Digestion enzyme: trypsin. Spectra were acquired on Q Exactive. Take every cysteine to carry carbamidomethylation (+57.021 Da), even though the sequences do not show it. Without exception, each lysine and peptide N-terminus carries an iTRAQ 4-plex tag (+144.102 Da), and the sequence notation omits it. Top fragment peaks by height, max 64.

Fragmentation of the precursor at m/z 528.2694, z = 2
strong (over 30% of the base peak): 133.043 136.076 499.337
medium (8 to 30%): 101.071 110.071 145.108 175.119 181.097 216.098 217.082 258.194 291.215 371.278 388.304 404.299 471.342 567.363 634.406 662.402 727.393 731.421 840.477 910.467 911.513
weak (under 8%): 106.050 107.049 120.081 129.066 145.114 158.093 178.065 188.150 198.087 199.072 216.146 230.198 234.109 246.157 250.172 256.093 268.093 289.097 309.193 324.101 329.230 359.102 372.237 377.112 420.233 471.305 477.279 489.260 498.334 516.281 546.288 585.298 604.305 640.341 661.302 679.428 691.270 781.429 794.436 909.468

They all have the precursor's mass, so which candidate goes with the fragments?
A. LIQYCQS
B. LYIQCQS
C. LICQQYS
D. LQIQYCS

It is A, LIQYCQS. Looking at matched b and y ions, we get 6 for A, 4 for B, 3 for C and 3 for D.

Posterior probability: 99%
Peak labels: y(1) 106.050, y(2) 234.109, b(1) 258.194, b(2) 371.278, b(3) 499.337, b(4) 662.402, y(2)-H2O 216.098, y(2)-NH3 217.082, y(3)-NH3 377.112, a(1) 230.198, a(3) 471.342, a(4) 634.406, int. CQ 289.097, int. YC 324.101, imm. Q 101.071, imm. C(cam) 133.043, imm. Y 136.076, intact tag 145.108